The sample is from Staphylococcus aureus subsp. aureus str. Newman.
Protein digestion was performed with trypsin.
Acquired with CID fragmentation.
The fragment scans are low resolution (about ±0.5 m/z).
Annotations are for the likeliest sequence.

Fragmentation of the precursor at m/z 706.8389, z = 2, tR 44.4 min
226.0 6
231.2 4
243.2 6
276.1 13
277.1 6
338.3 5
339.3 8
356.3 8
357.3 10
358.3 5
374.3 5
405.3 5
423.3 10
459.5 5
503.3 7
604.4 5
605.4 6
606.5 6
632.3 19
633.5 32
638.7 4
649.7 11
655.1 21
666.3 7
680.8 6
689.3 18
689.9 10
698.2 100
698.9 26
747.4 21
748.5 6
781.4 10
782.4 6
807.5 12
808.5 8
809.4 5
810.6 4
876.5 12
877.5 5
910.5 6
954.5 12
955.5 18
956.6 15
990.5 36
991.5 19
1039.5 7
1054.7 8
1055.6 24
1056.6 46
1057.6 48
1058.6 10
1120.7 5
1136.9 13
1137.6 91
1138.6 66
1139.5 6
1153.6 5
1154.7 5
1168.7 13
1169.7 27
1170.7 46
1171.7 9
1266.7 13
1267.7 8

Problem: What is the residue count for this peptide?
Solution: Peptide length = 11 residues.

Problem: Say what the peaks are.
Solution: y3 +NLK = 374.3; y4 +E = 503.3; y5 +E = 632.3; y6 +D = 747.4; y7 +E = 876.5; y8 +N = 990.5; y9 +F = 1137.6; y10++ +K = 633.5; b2 +FK = 276.1; b3 +F = 423.3; b5 +NE = 666.3; b6 +D = 781.4; b7 +E = 910.5; b8 +E = 1039.5; b9 +N = 1153.6; b10 +L = 1266.7; y2-NH3 = 243.2; y3-H2O = 356.3; y3-NH3 = 357.3; y9-NH3 = 1120.7; b3-H2O = 405.3; prec-H2O++ = 698.2; y6 isotope = 748.5; b6 isotope = 782.4; y7 isotope = 877.5; y8 isotope = 991.5; y9 isotope = 1138.6; b10 isotope = 1267.7

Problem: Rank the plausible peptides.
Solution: {"FKFNEDEENLK": "99%"}